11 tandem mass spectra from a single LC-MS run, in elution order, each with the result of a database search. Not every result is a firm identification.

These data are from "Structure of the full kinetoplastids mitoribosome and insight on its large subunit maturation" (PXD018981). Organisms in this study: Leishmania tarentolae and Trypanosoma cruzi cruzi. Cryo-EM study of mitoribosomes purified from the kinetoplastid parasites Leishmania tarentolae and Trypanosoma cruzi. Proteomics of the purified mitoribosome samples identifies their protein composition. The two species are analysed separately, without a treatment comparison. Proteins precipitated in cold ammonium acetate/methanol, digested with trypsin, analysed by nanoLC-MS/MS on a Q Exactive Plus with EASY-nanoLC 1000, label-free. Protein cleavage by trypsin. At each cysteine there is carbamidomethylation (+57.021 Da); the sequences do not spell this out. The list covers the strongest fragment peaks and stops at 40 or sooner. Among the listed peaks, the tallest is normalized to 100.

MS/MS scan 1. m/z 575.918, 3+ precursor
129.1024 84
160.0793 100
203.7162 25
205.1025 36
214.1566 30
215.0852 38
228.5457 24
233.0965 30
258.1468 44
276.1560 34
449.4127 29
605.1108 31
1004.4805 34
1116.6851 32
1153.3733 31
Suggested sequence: MTEM(ox)AAAAADAERDEK - weak, 55%
Peaks accounted for:
- y2, 276.1560
- y9, 1004.4805
- b2, 233.0965
- y1-18, 129.1024
- y2-18, 258.1468
- b2-18, 215.0852
- a2, 205.1025

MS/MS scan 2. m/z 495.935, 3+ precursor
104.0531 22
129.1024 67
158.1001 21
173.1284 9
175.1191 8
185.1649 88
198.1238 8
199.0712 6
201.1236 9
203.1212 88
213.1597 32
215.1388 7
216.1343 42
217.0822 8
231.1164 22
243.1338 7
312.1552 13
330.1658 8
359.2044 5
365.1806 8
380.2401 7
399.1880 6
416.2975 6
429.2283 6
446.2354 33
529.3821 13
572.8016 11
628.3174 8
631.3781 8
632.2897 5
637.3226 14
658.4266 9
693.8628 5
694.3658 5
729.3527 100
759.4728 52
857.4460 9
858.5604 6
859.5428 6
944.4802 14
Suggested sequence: VLESLSKPADSPSR - very strong, 99%
Peaks accounted for:
- y1, 175.1191
- y3, 359.2044
- y4, 446.2354
- y7, 729.3527
- y7^2, 365.1806
- y8, 857.4460
- y9, 944.4802
- y11^2, 572.8016
- y12^2, 637.3226
- y13^2, 693.8628
- b2, 213.1597
- y12-18^2, 628.3174
- a2, 185.1649
- int(SL-28), 173.1284
- int(SK-18), 198.1238
- int(ES-18), 199.0712
- int(SL), 201.1236
- int(LE-28), 215.1388
- int(SK), 216.1343
- int(ES), 217.0822
- int(LE), 243.1338
- int(LES-18), 312.1552
- int(LES), 330.1658
- y13^2 13C, 694.3658
Probable co-eluting peptide: MVTELIRK, charge 2, m/z 495.29; its peaks: b2 231.1164, y3 416.2975, y4 529.3821, y5 658.4266, y6 759.4728

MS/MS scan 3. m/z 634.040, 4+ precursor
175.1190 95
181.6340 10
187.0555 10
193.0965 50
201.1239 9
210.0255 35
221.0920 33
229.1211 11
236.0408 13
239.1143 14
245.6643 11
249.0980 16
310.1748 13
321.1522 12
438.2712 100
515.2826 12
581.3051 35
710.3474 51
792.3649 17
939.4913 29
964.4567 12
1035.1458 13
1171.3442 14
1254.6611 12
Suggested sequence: YGYTQHTTHDDFQTKEYKDR - strong, 90%
Peaks accounted for:
- y1, 175.1190
- y4, 581.3051
- y5, 710.3474
- y7, 939.4913
- b2, 221.0920
- a2, 193.0965
- int(HT), 239.1143

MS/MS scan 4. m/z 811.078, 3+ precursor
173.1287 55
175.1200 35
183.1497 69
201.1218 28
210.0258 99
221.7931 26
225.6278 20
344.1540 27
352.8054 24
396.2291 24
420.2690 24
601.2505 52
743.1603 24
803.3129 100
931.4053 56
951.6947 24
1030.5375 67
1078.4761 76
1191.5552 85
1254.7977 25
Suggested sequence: SAQGYKPIANPILFKSDEHCR - strong, 90%
Peaks accounted for:
- y1, 175.1200
- y4, 601.2505
- y6, 803.3129
- y7, 931.4053
- y8, 1078.4761
- y9, 1191.5552
- b4, 344.1540
- b10, 1030.5375

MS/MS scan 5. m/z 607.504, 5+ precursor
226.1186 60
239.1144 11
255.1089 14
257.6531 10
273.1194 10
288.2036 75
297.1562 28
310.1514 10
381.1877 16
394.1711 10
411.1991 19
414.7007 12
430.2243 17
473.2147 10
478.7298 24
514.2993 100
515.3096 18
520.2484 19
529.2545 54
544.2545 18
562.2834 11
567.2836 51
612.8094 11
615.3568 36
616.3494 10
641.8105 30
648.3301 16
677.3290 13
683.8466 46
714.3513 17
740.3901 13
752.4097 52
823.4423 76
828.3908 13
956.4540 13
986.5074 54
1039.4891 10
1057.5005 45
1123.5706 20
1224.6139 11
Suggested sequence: RMAAHFNQTPQANSLAATHYAHTPELR - very strong, 99%
Peaks accounted for:
- y2, 288.2036
- y4, 514.2993
- y4^2, 257.6531
- y6, 752.4097
- y7, 823.4423
- y8, 986.5074
- y9, 1123.5706
- y9^2, 562.2834
- y10, 1224.6139
- y10^2, 612.8094
- y11^2, 648.3301
- y12^2, 683.8466
- y13^2, 740.3901
- b4, 430.2243
- b5, 567.2836
- b6, 714.3513
- b7, 828.3908
- b7^2, 414.7007
- b8, 956.4540
- b8^2, 478.7298
- b9, 1057.5005
- b9^2, 529.2545
- b11^2, 641.8105
- b12^2, 677.3290
- b9-18, 1039.4891
- b9-18^2, 520.2484
- int(PQ), 226.1186
- int(TH), 239.1144
- int(ANS-18), 255.1089
- int(ANS), 273.1194
- int(PQA), 297.1562
- int(ATH), 310.1514
- int(AATH), 381.1877
- int(PQAN), 411.1991
- int(ATHY), 473.2147

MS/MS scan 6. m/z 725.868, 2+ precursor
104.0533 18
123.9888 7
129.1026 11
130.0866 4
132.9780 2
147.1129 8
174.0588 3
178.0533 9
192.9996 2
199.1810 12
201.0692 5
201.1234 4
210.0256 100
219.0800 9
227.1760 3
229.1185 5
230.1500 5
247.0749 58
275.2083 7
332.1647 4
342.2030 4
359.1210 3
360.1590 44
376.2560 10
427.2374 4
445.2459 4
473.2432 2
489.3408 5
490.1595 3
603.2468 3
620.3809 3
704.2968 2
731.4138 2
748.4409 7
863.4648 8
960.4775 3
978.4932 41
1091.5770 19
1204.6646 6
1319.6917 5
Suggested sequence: MDLIDDQMLTKK - very strong, 99%
Peaks accounted for:
- y1, 147.1129
- y2, 275.2083
- y3, 376.2560
- y4, 489.3408
- y5, 620.3809
- y6, 748.4409
- y7, 863.4648
- y8, 978.4932
- y9, 1091.5770
- y10, 1204.6646
- y11, 1319.6917
- b2, 247.0749
- b3, 360.1590
- b4, 473.2432
- y1-18, 129.1026
- y1-17, 130.0866
- y6-17, 731.4138
- y8-18, 960.4775
- a2, 219.0800
- a3, 332.1647
- a4, 445.2459
- int(LI-28), 199.1810
- int(DL-28), 201.1234
- int(LI), 227.1760
- int(DL), 229.1185
- int(TK), 230.1500
- int(DLI), 342.2030
- int(DDQ), 359.1210
- int(DDQM), 490.1595
- immonium M, 104.0533

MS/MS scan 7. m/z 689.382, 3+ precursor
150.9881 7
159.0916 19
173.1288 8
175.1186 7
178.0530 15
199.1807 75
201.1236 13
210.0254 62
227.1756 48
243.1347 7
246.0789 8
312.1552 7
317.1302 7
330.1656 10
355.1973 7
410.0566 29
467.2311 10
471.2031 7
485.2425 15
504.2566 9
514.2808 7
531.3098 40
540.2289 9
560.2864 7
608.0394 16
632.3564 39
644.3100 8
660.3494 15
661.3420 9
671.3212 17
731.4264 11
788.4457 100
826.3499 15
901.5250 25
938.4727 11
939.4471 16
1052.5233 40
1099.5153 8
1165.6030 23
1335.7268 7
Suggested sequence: IIITDHNMNLLGVTPMRK - strong, 90%
Peaks accounted for:
- y4, 531.3098
- y5, 632.3564
- y6, 731.4264
- y7, 788.4457
- y8, 901.5250
- b2, 227.1756
- b8, 938.4727
- b9, 1052.5233
- b10, 1165.6030
- b12, 1335.7268
- y4-17, 514.2808
- a2, 199.1807
- int(VT-28), 173.1288
- int(VT), 201.1236
- int(ITD-18), 312.1552
- int(ITD), 330.1656
- int(GVTP), 355.1973

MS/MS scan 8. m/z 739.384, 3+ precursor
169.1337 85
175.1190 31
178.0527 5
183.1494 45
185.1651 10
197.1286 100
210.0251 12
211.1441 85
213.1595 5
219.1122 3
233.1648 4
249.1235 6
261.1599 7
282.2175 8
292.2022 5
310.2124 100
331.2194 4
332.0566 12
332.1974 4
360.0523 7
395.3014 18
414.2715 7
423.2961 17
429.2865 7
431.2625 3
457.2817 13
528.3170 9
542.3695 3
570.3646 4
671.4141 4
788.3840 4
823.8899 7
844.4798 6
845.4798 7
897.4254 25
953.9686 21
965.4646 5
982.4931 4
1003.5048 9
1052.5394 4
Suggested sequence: LPVIFAVENNHFGMGTSARR - strong, 90%
Peaks accounted for:
- y1, 175.1190
- y2, 331.2194
- y9, 982.4931
- y15^2, 823.8899
- y16^2, 897.4254
- y17^2, 953.9686
- y18^2, 1003.5048
- b2, 211.1441
- b3, 310.2124
- b4, 423.2961
- b5, 570.3646
- y9-17, 965.4646
- b3-18, 292.2022
- a2, 183.1494
- a3, 282.2175
- a4, 395.3014
- a5, 542.3695
- int(PV-28), 169.1337
- int(VI-28), 185.1651
- int(PV), 197.1286
- int(VI), 213.1595
- int(FA), 219.1122
- int(IF-28), 233.1648
- int(IF), 261.1599
- int(IFA), 332.1974
- int(VIFA), 431.2625
- int(PVIF), 457.2817
- int(PVIFA), 528.3170

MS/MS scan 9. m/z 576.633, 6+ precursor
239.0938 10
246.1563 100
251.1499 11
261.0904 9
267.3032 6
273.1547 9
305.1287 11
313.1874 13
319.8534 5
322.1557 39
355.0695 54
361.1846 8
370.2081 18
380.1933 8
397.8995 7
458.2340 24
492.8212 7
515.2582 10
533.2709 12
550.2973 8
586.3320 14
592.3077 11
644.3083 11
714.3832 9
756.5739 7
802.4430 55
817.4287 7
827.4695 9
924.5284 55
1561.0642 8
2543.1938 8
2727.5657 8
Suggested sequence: LAQPSGKYPSGKFTQMMEAVEIHPLQKPDAR - strong, 90%
Peaks accounted for:
- y2, 246.1563
- y3, 361.1846
- y4, 458.2340
- y5, 586.3320
- y6, 714.3832
- y7, 827.4695
- y8, 924.5284
- b3, 313.1874
- int(IH), 251.1499
- int(ME), 261.0904
- int(SGK), 273.1547
- int(PSGK), 370.2081
- int(EIH), 380.1933
- int(PSGKY), 533.2709

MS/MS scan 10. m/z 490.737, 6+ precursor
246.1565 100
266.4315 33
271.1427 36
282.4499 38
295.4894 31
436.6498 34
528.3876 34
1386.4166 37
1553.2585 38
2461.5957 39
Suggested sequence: VGNEEKWAQAAMEYIHEKNHVNDAR - weak, 60%
Peaks accounted for:
- y2, 246.1565
- b3, 271.1427

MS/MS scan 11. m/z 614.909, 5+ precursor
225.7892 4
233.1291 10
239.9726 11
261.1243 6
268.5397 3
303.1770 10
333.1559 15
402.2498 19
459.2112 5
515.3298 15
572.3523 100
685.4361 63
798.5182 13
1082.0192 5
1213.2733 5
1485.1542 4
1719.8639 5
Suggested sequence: NAFALEHASQFHRGDSDEPYIIGLVQR - strong, 90%
Peaks accounted for:
- y2, 303.1770
- y3, 402.2498
- y4, 515.3298
- y5, 572.3523
- y6, 685.4361
- y7, 798.5182
- b3, 333.1559
- int(PY-28), 233.1291
- int(PY), 261.1243